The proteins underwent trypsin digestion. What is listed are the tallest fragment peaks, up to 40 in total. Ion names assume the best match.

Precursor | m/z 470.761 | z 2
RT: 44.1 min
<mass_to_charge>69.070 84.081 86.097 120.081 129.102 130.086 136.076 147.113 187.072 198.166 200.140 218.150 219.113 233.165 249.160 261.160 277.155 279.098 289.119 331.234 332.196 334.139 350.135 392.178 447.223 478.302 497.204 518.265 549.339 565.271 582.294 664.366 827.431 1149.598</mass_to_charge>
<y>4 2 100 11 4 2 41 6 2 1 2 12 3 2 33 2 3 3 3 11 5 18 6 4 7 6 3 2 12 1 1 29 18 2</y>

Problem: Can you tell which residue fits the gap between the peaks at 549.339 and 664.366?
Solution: The distance between the peaks is 115.027, which fits the residue mass of aspartate (D), 115.027.

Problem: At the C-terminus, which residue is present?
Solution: It is lysine (K).

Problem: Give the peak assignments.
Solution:
86.097,L/I immonium
136.076,Y immonium
249.160,a2
664.366,y6
827.431,y7
334.139,int(DAF)
549.339,y5
218.150,y2
331.234,y3
120.081,F immonium
447.223,int(DAFL)
350.135,int(YDA)
147.113,y1
478.302,y4
332.196,int(AFL)
129.102,y1-H2O
392.178,b3
497.204,int(YDAF)
277.155,b2
219.113,int(AF)
279.098,int(YD)
84.081,K-NH3 immonium
233.165,int(FL-CO)
200.140,y2-H2O
187.072,int(DA)
261.160,int(FL)
130.086,y1-NH3

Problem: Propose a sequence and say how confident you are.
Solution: IYDAFLAK (confidence 0.99)

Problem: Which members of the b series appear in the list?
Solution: b2 and b3.

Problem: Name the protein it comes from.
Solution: aldehyde dehydrogenase (NAD(+)) (SMACR_07270, A0A8S8ZUA3), residues 296 to 303.

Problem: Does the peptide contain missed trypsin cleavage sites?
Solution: No, none.

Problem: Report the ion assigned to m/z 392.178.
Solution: You are looking at b3 at m/z 392.178, which corresponds to the first 3 residues (IYD), charge 1+.